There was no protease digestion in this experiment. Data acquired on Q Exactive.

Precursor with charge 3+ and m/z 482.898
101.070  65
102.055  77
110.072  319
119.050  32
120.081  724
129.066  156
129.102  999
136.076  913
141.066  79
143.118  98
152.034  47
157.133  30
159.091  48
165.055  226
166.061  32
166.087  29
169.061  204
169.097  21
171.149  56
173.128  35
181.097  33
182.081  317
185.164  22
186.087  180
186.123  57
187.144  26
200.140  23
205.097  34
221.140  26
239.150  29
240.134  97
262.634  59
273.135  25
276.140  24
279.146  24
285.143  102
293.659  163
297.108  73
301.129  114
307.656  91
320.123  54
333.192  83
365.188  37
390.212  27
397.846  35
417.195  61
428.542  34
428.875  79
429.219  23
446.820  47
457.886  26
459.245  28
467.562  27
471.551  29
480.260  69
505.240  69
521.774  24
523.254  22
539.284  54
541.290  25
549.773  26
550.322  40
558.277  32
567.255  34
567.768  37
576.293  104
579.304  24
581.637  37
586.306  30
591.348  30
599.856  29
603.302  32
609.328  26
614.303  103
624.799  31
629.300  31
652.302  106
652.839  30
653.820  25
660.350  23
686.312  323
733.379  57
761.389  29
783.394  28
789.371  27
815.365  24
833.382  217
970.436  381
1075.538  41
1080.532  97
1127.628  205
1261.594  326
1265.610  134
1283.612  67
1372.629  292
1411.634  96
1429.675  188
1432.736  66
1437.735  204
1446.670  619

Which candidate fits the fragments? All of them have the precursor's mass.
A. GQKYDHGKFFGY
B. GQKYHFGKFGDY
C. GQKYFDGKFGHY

Choose B, GQKYHFGKFGDY. Matched fragment ions of the b and y series: 6 for A, 13 for B and 6 for C.

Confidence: secure, 99%
Peak annotations: imm Q 101.070 | imm H 110.072 | imm F 120.081 | imm Y 136.076 | b2-17 169.061 | y1 182.081 | b2 186.087 | GK internal 186.123 | FG internal 205.097 | YH-28 internal 273.135 | y2 297.108 | YH internal 301.129 | b5^2+ 307.656 | FGD internal 320.123 | FGK internal 333.192 | GKFG internal 390.212 | y7^2+ 417.195 | FGKF internal 480.260 | y9^2+ 567.255 | KYHF internal 576.293 | a5 586.306 | b5 614.303 | b11-17^2+ 624.799 | y5 629.300 | y6 686.312 | y7-18 815.365 | y7 833.382 | y8 970.436 | b9-18 1075.538 | y10 1261.594 | b11 1265.610 | y11-17 1372.629 | precursor 1446.670